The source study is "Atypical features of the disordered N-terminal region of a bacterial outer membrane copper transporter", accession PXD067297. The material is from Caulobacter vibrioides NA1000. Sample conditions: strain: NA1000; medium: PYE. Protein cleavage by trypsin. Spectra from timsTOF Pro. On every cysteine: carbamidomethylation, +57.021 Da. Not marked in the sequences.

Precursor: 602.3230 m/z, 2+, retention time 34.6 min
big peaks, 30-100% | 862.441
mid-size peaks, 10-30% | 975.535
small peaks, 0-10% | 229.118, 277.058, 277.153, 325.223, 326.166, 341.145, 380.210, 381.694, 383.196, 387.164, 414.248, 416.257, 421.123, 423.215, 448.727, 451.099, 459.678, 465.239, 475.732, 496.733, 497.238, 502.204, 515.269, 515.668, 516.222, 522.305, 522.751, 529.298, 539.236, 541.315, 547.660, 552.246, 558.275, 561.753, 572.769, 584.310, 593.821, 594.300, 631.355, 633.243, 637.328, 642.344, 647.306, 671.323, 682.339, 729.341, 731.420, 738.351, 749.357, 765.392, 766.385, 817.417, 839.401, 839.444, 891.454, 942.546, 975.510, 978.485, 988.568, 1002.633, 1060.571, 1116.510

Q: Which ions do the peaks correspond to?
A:
m/z 522.305: y4+
m/z 637.328: y5+
m/z 765.392: y6+
m/z 383.196: y6++
m/z 862.441: y7+
m/z 975.535: y8+
m/z 229.118: b2+
m/z 682.339: b6+
m/z 423.215: y7-NH3++
m/z 277.153: IY internal
m/z 341.145: PQD internal

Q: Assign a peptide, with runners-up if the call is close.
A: LDIPQDAIYR
P(correct): 0.99
Runners-up: n/a

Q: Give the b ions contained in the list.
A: b2 and b6.

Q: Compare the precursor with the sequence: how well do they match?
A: Calc. m/z 602.3220, error +1.6 ppm.